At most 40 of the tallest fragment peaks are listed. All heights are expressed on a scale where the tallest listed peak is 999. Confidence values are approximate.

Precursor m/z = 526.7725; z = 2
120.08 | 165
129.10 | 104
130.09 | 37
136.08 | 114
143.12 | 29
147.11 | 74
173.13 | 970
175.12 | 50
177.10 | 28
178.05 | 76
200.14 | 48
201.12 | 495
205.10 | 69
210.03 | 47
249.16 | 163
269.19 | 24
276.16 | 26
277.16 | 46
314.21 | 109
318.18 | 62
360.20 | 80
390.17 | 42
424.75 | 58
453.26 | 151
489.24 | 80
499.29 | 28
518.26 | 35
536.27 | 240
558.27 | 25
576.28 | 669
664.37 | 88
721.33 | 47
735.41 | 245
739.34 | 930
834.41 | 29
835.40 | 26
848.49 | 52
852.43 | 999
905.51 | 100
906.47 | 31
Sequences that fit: {"SILYSENAR": "secure"}
Modifications: none; Matched intensity: 73%; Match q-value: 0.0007; Residues whose order the peaks leave open: S1-I2, N7-A8
Matched peaks: y1 (175.12), y3 (360.20), y4 (489.24), y5 (576.28), y6 (739.34), y7 (852.43), b2 (201.12), b3 (314.21), y5-H2O (558.27), y6-H2O (721.33), y7-H2O (834.41), y7-NH3 (835.40), a2 (173.13), precursor-NH3^2 (518.26), internal-LY-CO (249.16), internal-LY (277.16), Imm-Y (136.08)
Probably co-isolated: FGIAKPYEK/2 at m/z 526.79, with y1 (147.11), b2 (205.10), y2 (276.16), b3 (318.18), y4 (536.27), y5 (664.37), y6 (735.41), y7 (848.49), y8 (905.51), b8 (906.47)

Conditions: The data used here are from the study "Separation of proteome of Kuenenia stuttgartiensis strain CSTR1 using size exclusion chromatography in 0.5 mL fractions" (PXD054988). The sample was prepared from Candidatus Kuenenia stuttgartensis. Cell extract of the anammox bacterium Kuenenia stuttgartiensis strain CSTR1 was separated by size exclusion chromatography into 0.5 mL fractions. Each fraction and the crude extract were analysed by shotgun proteomics to map protein elution profiles. Conditions of this sample: run type: fraction series; strain: CSTR1; material: cell extract; extract: size exclusion fraction F18 (0.5 mL); fraction: F18. The proteins were cleaved with trypsin. Instrument: Orbitrap Fusion, HCD.